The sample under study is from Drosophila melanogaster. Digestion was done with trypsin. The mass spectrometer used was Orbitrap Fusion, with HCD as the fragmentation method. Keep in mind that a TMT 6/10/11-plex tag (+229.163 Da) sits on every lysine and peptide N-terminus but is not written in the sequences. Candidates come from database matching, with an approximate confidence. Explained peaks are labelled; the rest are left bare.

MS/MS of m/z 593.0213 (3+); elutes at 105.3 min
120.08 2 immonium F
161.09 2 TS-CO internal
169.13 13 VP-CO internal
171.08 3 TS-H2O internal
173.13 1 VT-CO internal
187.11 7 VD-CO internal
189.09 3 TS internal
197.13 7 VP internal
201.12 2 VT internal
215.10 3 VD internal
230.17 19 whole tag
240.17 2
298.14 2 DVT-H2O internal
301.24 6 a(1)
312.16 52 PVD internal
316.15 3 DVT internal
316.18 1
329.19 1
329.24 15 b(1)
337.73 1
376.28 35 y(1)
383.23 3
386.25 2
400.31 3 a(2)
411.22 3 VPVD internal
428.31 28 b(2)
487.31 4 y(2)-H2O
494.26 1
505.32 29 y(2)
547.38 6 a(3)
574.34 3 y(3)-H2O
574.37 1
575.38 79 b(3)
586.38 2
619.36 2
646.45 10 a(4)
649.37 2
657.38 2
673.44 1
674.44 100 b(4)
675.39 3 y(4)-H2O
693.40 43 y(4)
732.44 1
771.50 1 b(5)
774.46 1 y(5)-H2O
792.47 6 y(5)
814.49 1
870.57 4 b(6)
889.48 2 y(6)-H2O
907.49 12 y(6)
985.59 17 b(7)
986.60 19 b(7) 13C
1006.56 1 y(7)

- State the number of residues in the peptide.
  12 residues.

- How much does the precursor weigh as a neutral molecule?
  1776.042 Da = 3 × (m/z − 1.00728).

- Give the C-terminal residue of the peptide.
  K = lysine.

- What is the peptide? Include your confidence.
  VVFVPVDVTSEK
Conf.: confident
Competing matches: none in contention

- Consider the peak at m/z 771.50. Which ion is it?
  m/z 771.50 is identified as b(5), representing the first 5 residues (VVFVP), charge 1+.

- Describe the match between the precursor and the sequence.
  Calc. m/z 593.0219, error -1.0 ppm.

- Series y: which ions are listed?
  y1, y2, y4, y5, y6 and y7.

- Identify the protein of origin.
  3-hydroxyacyl-CoA dehydrogenase type-2 (scu, O18404), residues 52 to 63.